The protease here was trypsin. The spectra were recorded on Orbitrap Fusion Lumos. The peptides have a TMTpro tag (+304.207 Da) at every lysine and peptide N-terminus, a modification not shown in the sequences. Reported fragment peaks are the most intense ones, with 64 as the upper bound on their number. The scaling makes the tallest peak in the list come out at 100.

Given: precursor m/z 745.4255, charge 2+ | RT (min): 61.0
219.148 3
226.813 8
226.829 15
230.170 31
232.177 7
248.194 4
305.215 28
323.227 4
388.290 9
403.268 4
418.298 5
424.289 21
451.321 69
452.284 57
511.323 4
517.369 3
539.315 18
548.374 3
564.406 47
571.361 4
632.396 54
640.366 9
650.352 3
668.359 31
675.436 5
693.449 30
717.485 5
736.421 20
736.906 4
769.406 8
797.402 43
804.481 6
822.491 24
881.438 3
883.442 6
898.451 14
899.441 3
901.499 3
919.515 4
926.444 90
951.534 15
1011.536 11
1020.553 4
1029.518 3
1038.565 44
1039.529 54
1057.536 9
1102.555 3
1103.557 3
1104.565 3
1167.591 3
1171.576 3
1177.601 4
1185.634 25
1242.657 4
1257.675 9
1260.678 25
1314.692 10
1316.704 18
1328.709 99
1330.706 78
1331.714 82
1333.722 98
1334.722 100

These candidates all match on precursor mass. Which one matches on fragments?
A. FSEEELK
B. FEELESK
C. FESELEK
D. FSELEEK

A. The counts of b and y ions that match are 12 for A, 4 for B, 8 for C and 8 for D.

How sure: 99%
Peak annotations: 305.215 whole tag, 424.289 a1, 451.321 y1, 452.284 b1, 511.323 a2, 539.315 b2, 564.406 y2, 640.366 a3, 650.352 b3-H2O, 668.359 b3, 675.436 y3-H2O, 693.449 y3, 736.421 parent-H2O 2+, 736.906 parent-NH3 2+, 769.406 a4, 797.402 b4, 804.481 y4-H2O, 822.491 y4, 898.451 a5, 926.444 b5, 951.534 y5, 1011.536 a6, 1020.553 y6-H2O, 1038.565 y6, 1039.529 b6